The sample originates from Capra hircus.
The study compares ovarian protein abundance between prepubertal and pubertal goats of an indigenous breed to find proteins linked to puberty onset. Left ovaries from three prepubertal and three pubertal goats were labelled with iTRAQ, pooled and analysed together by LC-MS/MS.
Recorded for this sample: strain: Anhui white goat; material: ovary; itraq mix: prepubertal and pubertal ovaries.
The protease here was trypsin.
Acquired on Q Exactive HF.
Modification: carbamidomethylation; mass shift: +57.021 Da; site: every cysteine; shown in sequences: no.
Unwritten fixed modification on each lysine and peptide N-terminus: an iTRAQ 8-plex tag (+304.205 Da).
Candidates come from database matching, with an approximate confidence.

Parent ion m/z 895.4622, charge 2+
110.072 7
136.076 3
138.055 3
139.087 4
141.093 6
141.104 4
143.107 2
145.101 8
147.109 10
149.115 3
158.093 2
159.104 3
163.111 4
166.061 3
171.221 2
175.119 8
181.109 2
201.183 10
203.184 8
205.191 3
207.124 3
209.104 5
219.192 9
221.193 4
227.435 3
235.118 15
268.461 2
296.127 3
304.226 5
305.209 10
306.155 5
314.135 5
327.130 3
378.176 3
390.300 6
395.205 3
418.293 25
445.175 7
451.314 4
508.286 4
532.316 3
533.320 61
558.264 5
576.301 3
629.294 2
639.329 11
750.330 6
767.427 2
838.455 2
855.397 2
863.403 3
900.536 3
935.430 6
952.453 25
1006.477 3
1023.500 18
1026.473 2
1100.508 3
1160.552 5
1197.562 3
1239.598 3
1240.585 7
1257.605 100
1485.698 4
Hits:
  IDPHAPSEMLYGR, very strong, 99%
Modified residues: only the fixed ones | Chemical formula: C72[13C]7H124N21[15N]O23S | Calculated mass: 1788.9136 Da | Error: -2.1 ppm | Explained intensity: 72% | Backbone bonds with an ion: 10 of 12 | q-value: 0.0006 | Neutral mass: 1788.910 Da | Residues whose order the peaks leave open: S7-E8, Y11-G12
Fragment annotation: y1 175.12, y3 395.21, y4 508.29, y5 639.33, y7 855.40, y8 952.45, y9 1023.50, y10 1160.55, y11 1257.61, y11++ 629.29, b1 418.29, b2 533.32, b4 767.43, b8++ 576.30, y1-NH3 158.09, y3-NH3 378.18, y8-NH3 935.43, y9-NH3 1006.48, y11-H2O 1239.60, y11-NH3 1240.59, a1 390.30, int HA-CO 181.11, int PH-CO 207.12, int HA 209.10, int PH 235.12, int PHA 306.16, int PSE 314.14, int PSEM 445.18, imm. H 110.07, imm. Y 136.08, whole tag 305.21